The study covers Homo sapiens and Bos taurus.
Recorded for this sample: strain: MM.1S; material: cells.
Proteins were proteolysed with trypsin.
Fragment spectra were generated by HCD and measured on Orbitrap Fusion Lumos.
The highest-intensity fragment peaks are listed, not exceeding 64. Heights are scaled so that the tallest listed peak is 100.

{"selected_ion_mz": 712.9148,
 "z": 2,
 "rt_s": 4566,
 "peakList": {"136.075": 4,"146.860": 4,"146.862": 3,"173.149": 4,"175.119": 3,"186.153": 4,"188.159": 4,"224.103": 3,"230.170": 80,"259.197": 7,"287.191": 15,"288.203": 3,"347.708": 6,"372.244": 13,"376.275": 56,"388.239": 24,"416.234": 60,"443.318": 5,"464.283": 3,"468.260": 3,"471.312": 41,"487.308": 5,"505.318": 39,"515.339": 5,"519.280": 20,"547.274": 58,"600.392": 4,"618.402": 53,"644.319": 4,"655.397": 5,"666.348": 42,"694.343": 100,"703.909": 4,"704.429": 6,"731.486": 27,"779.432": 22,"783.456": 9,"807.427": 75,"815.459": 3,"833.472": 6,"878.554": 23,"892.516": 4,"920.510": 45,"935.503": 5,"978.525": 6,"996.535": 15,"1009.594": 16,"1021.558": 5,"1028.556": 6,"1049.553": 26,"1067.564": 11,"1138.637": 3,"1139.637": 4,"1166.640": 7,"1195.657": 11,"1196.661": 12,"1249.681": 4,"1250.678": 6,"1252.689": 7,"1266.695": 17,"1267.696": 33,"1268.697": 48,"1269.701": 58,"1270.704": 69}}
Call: (tmt)-GEMFILEK(tmt)
Confidence: 0.99
Other possibilities: none in contention
PTMs: a TMT 6/10/11-plex tag on the N-terminus and a TMT 6/10/11-plex tag on K8
Chemical formula: C60[13C]8H111N11[15N]2O17S
Matched intensity: 64%
Bond coverage: 7 of 7
Protein match: Beta-crystallin B1 (CRYBB1, P53674)
Taxon: Homo sapiens
Neutral mass: 1423.815 Da
Order not fixed by the main ion series: none
Assigned peaks:
cleaved tag 230.170
a1 259.197
b1 287.191
y1 376.275
a2 388.239
b2 416.234
y2-18 487.308
y2 505.318
a3 519.280
b3 547.274
y3-18 600.392
y3 618.402
a4 666.348
b4 694.343
p-18^2 703.909
y4 731.486
a5 779.432
b5 807.427
y5 878.554
a6 892.516
b6 920.510
y6 1009.594
a7 1021.558
b7 1049.553
y7 1138.637
y7 13C 1139.637